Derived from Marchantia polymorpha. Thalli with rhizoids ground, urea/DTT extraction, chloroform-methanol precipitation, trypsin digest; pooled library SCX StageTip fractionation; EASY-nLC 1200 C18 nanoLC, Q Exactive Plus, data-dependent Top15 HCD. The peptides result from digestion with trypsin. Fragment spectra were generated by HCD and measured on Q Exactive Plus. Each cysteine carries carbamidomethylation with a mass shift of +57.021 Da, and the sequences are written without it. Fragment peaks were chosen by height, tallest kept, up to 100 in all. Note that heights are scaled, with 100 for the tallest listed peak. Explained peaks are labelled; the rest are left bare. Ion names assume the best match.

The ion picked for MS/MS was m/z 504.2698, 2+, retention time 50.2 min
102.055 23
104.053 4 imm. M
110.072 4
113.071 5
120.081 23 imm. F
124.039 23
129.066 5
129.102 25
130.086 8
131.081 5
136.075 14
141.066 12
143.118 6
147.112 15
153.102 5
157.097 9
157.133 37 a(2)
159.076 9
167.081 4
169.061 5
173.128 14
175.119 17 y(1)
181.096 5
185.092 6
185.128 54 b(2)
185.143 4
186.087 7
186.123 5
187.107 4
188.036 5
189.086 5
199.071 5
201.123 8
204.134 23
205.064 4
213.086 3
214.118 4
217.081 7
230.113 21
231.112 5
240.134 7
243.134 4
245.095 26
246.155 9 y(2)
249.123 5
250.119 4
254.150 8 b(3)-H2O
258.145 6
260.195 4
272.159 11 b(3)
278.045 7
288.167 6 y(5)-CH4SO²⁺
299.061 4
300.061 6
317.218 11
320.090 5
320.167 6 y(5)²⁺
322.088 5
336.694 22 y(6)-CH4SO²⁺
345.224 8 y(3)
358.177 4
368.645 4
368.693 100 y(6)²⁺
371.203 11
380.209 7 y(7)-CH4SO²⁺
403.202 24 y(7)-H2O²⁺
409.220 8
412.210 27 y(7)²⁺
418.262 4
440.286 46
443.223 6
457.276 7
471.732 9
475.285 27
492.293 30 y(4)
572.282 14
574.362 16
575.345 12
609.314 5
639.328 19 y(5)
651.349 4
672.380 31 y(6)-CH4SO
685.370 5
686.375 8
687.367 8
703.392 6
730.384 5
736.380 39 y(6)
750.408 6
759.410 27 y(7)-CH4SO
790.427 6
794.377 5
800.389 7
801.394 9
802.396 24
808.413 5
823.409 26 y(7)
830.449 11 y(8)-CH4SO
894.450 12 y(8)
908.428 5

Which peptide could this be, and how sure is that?
LASPM[Oxidation]FVAR
Certainty: 99%
Another precursor seems to contribute: GM[Oxidation]DLYFSR, charge 2, m/z 502.73; its peaks: 205.064: b(2); 320.090: b(3); 409.220: y(3); 572.282: y(4); 685.370: y(5); 800.389: y(6)